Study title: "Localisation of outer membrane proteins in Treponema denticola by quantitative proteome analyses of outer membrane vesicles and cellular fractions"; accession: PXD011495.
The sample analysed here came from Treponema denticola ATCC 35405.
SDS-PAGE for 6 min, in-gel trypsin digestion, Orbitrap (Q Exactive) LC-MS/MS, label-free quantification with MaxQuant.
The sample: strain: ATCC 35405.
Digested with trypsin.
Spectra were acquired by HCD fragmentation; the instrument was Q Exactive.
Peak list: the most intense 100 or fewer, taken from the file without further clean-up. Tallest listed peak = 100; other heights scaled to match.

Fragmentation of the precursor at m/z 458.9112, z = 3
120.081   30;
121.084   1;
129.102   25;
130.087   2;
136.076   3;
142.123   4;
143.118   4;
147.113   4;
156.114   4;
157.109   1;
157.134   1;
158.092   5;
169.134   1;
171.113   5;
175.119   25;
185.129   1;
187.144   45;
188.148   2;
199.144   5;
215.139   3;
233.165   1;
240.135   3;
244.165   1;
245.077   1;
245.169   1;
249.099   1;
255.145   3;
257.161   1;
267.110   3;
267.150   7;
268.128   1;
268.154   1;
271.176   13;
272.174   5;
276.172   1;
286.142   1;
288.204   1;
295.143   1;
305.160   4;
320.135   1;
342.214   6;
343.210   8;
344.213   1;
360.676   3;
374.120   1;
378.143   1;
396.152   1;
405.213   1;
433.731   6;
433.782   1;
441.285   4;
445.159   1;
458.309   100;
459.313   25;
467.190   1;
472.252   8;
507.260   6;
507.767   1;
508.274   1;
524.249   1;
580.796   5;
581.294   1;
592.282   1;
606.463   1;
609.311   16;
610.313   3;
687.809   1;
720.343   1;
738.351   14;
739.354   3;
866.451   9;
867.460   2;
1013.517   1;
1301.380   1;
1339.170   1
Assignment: TIFFKEHEAPR (high)
Modified residues: none | Formula: C64H95N17O17 | Calculated mass: 1373.7092 Da | Error: +1.9 ppm | Intensity explained: 51% | Protein match: Large ribosomal subunit protein uL13 (rplM, Q73PE7) | Species: Treponema denticola
Explained peaks: imm. F 120.081, imm. F iso1 121.084, y1-H2O 157.109, y1-NH3 158.092, y1 175.119, a2 187.144, a2 iso1 188.148, b2 215.139, int EH-H2O 249.099, y2-NH3 255.145, int EH 267.110, int FF-CO 267.150, int FF-CO iso1 268.154, y2 272.174, int FK 276.172, int FF 295.143, y5++ 305.160, y3 343.210, y3 iso1 344.213, y6-H2O++ 360.676, int EHE-H2O 378.143, int EHE 396.152, int FKE 405.213, y7++ 433.731, int EHEA 467.190, y4 472.252, y8++ 507.260, int KEHE 524.249, y9++ 580.796, y9++ iso1 581.294, y5-NH3 592.282, y5 609.311, y5 iso1 610.313, y6-H2O 720.343, y6 738.351, y6 iso1 739.354, y7 866.451, y7 iso1 867.460, y8 1013.517